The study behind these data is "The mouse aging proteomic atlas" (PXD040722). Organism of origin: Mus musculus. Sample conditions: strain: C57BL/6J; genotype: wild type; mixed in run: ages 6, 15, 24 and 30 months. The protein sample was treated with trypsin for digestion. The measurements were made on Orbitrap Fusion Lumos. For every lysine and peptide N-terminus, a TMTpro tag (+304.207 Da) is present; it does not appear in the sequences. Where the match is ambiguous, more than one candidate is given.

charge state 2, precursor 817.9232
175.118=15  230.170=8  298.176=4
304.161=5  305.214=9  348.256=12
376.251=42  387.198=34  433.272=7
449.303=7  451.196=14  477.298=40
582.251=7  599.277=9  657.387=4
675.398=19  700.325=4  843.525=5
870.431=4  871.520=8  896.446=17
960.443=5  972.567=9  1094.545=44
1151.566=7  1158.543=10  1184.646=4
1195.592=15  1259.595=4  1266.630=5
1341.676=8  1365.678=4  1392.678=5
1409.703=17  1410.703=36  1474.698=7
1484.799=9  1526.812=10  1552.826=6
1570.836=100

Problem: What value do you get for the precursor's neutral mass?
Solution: Subtract 1.00728 from the m/z and multiply the result by 2: 1633.832 Da.

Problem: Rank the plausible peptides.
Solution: ATPTPVTPDM(ox)ER
Conf.: firm, 99%

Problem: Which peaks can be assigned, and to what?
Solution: y10-CH4SO = 1094.545; b1 = 376.251; b2 = 477.298; y3-CH4SO = 387.198; b4 = 675.398; y8-CH4SO = 896.446; y11-CH4SO = 1195.592; y1 = 175.118; y3 = 451.196; a1 = 348.256; y10 = 1158.543; y5-CH4SO = 599.277; whole tag = 305.214; b7 = 972.567; b6 = 871.520; a2 = 449.303; y2 = 304.161; y8 = 960.443; a6 = 843.525; y11 = 1259.595; b9 = 1184.646; b4-H2O = 657.387; y6-CH4SO = 700.325; internal TPV = 298.176

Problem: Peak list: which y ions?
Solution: y1, y2, y3, y8, y10 and y11.

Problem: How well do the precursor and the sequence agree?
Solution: Error +0.8 ppm vs. calculated m/z 817.9226.

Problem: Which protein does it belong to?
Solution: Nebulin (Neb, A0A571BF58), residues 7230 to 7241.